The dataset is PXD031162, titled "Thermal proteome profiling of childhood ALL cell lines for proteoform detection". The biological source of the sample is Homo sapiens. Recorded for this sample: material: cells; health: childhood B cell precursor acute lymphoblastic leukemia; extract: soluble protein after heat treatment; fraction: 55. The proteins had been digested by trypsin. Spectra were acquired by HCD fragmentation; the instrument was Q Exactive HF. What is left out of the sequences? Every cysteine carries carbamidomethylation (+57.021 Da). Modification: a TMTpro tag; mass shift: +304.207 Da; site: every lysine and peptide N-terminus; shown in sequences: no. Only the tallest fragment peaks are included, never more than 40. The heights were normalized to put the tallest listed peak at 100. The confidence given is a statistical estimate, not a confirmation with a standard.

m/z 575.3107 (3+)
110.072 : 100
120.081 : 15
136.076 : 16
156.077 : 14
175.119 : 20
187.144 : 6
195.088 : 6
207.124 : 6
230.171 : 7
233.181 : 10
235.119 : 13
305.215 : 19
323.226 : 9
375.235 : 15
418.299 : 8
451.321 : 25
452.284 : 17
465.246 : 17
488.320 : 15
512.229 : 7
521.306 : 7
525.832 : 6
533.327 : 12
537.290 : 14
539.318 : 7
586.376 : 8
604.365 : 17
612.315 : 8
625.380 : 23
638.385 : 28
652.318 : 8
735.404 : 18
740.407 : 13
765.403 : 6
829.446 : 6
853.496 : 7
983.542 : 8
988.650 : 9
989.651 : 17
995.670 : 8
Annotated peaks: 110.072 = imm H, 120.081 = imm F, 175.119 = y1, 305.215 = intact tag, 375.235 = y3, 452.284 = b1, 488.320 = y4, 612.315 = b2, 625.380 = y5, 740.407 = y6, 853.496 = y7
ID: FCTGTLDHISIR
Posterior probability: 99%
Modified residues: only the fixed ones
Molecular formula: C69[13C]7H123N19[15N]2O22S
Calculated mass: 1722.9048 Da
Mass error: +3.2 ppm
Bonds covered: 8 of 11
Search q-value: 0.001
Protein: [F-actin]-monooxygenase MICAL1 (MICAL1, Q8TDZ2)
Position in protein: 147-158
Stretches of unproven order: T3-T5, S10-I11